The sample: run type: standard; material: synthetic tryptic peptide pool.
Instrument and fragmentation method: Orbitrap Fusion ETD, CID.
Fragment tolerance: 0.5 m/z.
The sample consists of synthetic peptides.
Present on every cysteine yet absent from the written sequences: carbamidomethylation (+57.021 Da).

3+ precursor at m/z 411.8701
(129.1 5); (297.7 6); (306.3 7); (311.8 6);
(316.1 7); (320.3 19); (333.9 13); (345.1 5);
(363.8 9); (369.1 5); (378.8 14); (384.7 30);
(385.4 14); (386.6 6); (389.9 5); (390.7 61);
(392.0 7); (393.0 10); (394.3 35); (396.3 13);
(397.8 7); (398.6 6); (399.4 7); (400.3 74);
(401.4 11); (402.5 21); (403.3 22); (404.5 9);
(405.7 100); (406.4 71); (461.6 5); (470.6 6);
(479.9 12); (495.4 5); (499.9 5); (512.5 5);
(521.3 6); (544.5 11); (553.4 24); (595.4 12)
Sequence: KM[+15.9949]PEHSTLM[+15.9949]K
Confidence in the match: 0.98
Other possibilities: none close
Elemental formula: C51H88N14O17S2
Precursor error: -0.7 ppm
Matched intensity: 13%
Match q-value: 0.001
Neutral mass: 1232.588 Da
Order not shown by the fragments: P3-H5, T7-K10
Annotated peaks: y1-H2O (129.1), b5^2 or y8^3 (320.3), b6^2 (363.8), y8^2 (479.9), b9^2 or y9-H2O^2 (544.5), y9^2 (553.4), y5 (595.4)